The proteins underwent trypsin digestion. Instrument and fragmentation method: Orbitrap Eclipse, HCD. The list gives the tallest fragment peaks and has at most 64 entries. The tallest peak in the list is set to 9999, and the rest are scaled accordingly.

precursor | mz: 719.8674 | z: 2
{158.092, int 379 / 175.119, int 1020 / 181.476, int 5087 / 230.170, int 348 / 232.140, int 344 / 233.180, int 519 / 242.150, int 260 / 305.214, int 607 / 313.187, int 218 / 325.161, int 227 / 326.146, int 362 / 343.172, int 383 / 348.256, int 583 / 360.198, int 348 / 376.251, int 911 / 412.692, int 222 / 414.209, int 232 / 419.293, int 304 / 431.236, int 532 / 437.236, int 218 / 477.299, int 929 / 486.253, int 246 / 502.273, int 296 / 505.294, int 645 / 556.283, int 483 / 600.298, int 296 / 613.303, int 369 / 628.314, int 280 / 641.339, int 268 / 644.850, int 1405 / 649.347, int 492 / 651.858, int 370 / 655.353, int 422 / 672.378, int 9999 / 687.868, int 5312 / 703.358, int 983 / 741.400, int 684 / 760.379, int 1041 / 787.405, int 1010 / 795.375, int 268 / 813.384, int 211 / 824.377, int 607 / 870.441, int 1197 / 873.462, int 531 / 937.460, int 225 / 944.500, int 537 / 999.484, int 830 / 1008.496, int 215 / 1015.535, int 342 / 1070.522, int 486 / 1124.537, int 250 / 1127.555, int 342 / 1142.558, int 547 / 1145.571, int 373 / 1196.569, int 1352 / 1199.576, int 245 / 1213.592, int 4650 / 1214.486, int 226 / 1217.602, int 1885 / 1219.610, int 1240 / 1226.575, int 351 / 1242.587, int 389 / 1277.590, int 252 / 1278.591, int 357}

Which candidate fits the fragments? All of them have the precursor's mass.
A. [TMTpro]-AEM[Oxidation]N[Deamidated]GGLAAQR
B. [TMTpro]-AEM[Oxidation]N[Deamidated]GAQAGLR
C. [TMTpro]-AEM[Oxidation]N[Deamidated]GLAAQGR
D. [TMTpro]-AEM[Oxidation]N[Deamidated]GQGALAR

C, sequence [TMTpro]-AEM[Oxidation]N[Deamidated]GLAAQGR.

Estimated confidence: high
Fragment ions:
175.119: y1
232.140: y2
360.198: y3
431.236: y4
502.273: y5
672.378: y7
787.405: y8
376.251: b1
505.294: b2
824.377: b5
937.460: b6
1008.496: b7
158.092: y1-NH3
343.172: y3-NH3
414.209: y4-NH3
655.353: y7-NH3
870.441: y9-CH4SO
999.484: y10-CH4SO
703.358: b4-CH4SO
760.379: b5-CH4SO
873.462: b6-CH4SO
944.500: b7-CH4SO
1015.535: b8-CH4SO
348.256: a1
477.299: a2
687.868: p-CH4SO++
242.150: internal GLA
313.187: internal GLAA
305.214: whole tag